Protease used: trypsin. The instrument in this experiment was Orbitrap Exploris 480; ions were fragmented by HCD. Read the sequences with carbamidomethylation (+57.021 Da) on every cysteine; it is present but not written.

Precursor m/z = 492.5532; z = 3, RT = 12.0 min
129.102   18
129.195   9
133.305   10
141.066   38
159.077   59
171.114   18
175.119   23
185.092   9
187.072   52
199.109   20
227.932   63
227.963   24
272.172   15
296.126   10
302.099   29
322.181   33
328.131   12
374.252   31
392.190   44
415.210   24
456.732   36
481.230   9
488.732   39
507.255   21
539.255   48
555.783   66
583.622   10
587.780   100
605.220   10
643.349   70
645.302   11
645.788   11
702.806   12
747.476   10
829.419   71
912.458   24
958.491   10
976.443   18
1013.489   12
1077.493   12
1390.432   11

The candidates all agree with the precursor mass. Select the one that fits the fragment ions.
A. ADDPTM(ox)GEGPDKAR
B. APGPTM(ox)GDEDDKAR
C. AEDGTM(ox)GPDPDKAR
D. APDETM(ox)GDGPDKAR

Candidate A. Matched b and y ions per candidate: 15 for A, 3 for B, 3 for C and 5 for D.

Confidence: 0.99
Marked peaks:
mz,ion
159.077,a2
171.114,internal-PT-CO
175.119,y1
187.072,b2
199.109,internal-PT
302.099,b3
322.181,y6^2+
374.252,y3
392.190,y11^3+
415.210,y8^2+
456.732,y9-CH4SO^2+
488.732,y9^2+
507.255,y10-CH4SO^2+
539.255,y10^2+
555.783,y11-CH4SO^2+
587.780,y11^2+
643.349,y6
645.302,y12^2+
702.806,y13^2+
829.419,y8
912.458,y9-CH4SO
976.443,y9
1077.493,y10